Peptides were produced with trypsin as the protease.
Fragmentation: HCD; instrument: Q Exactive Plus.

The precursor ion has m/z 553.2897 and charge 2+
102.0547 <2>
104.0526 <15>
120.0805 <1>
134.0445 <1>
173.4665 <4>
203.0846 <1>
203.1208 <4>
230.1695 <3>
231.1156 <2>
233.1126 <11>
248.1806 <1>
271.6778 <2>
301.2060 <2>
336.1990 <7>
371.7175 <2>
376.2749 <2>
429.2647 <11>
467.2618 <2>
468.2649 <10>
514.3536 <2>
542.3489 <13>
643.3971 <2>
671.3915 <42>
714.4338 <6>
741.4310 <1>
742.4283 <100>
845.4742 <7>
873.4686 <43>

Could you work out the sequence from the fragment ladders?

Taking the precursor at m/z 553.2897 with its charge of 2+, we get a neutral mass of 1104.565 Da.

b-ion series, N-terminus onward, starting at 1.007 (a proton):
b1 301.2060: +300.1987 = A with the terminal +229.16
b2 429.2647: +128.0587 = Q
b3 542.3489: +113.0842 = L/I
b4 671.3915: +129.0426 = E
b5 742.4283: +71.0368 = A
b6 873.4686: +131.0403 = M
From the final b ion to the whole peptide (MH+ minus water): 214.09 = a gap (could be D + V, in either order)

Putting the steps together: [TMT6plex]-AQLEAM<214.09>. This is not a full sequence. Each L may be isoleucine.

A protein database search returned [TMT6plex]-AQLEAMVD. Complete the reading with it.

214.09 = VD (calculated 214.095)
The whole peptide comes to 1104.569 Da, against 1104.565 measured.

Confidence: 99%
Fragment matches: {"E immonium": 102.05, "M immonium": 104.05, "y1": 134.04, "internal AM": 203.08, "internal MV-CO": 203.12, "cleaved tag": 230.17, "internal MV": 231.12, "y2": 233.11, "b1": 301.21, "b2": 429.26, "a3": 514.35, "b3": 542.35, "a4": 643.40, "b4": 671.39, "a5": 714.43, "b5": 742.43, "a6": 845.47, "b6": 873.47}